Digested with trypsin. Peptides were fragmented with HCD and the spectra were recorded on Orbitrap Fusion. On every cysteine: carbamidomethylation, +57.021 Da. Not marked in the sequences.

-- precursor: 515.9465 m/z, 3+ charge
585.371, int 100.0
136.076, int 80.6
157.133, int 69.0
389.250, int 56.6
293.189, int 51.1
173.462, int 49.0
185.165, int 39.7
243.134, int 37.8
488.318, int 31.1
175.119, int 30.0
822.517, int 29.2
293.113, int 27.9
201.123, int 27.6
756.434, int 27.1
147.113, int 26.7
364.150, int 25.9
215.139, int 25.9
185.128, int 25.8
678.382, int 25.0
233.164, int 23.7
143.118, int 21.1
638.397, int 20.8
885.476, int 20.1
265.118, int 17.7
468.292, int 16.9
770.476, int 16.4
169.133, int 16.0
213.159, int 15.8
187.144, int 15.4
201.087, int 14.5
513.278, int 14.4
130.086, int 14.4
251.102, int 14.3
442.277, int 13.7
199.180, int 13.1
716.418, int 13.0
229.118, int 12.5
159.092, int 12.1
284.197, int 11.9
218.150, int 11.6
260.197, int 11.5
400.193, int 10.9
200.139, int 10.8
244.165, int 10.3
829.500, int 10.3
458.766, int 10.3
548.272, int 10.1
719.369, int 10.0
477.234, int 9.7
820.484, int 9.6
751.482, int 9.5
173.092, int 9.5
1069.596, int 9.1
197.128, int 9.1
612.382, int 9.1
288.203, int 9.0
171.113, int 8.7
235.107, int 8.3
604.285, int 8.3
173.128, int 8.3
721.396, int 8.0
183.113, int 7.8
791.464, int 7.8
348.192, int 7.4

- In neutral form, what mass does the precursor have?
  It comes to 1544.818 Da, via (m/z − 1.00728) × 3.

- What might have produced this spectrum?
  ALYEALEGNPVTIR
Conf.: 99%
Runners-up: none found

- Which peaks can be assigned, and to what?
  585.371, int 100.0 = y5
136.076, int 80.6 = imm(Y)
157.133, int 69.0 = a2
389.250, int 56.6 = y3
293.189, int 51.1 = y5++
173.462, int 49.0 = unassigned
185.165, int 39.7 = unassigned
243.134, int 37.8 = internal LE
488.318, int 31.1 = y4
175.119, int 30.0 = y1
822.517, int 29.2 = unassigned
293.113, int 27.9 = internal YE
201.123, int 27.6 = internal VT
756.434, int 27.1 = y7
147.113, int 26.7 = unassigned
364.150, int 25.9 = internal YEA
215.139, int 25.9 = internal TI
185.128, int 25.8 = b2
678.382, int 25.0 = unassigned
233.164, int 23.7 = unassigned
143.118, int 21.1 = unassigned
638.397, int 20.8 = unassigned
885.476, int 20.1 = y8
265.118, int 17.7 = internal YE-CO
468.292, int 16.9 = unassigned
770.476, int 16.4 = unassigned
169.133, int 16.0 = internal PV-CO
213.159, int 15.8 = unassigned
187.144, int 15.4 = internal TI-CO
201.087, int 14.5 = internal EA
513.278, int 14.4 = unassigned
130.086, int 14.4 = unassigned
251.102, int 14.3 = unassigned
442.277, int 13.7 = unassigned
199.180, int 13.1 = unassigned
716.418, int 13.0 = unassigned
229.118, int 12.5 = unassigned
159.092, int 12.1 = unassigned
284.197, int 11.9 = unassigned
218.150, int 11.6 = unassigned
260.197, int 11.5 = unassigned
400.193, int 10.9 = unassigned
200.139, int 10.8 = unassigned
244.165, int 10.3 = unassigned
829.500, int 10.3 = unassigned
458.766, int 10.3 = unassigned
548.272, int 10.1 = b5
719.369, int 10.0 = unassigned
477.234, int 9.7 = b4
820.484, int 9.6 = unassigned
751.482, int 9.5 = unassigned
173.092, int 9.5 = internal EA-CO
1069.596, int 9.1 = y10
197.128, int 9.1 = internal PV
612.382, int 9.1 = unassigned
288.203, int 9.0 = y2
171.113, int 8.7 = unassigned
235.107, int 8.3 = unassigned
604.285, int 8.3 = unassigned
173.128, int 8.3 = internal VT-CO
721.396, int 8.0 = unassigned
183.113, int 7.8 = internal VT-H2O
791.464, int 7.8 = unassigned
348.192, int 7.4 = b3

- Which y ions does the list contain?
  y1, y2, y3, y4, y5, y7, y8 and y10.

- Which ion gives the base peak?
  m/z 585.371 = y5; the last 5 residues (PVTIR), charge 1+.

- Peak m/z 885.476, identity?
  The peak at m/z 885.476 belongs to y8, i.e. the last 8 residues (EGNPVTIR), charge 1+.

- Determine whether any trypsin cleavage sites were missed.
  Missed sites: 0.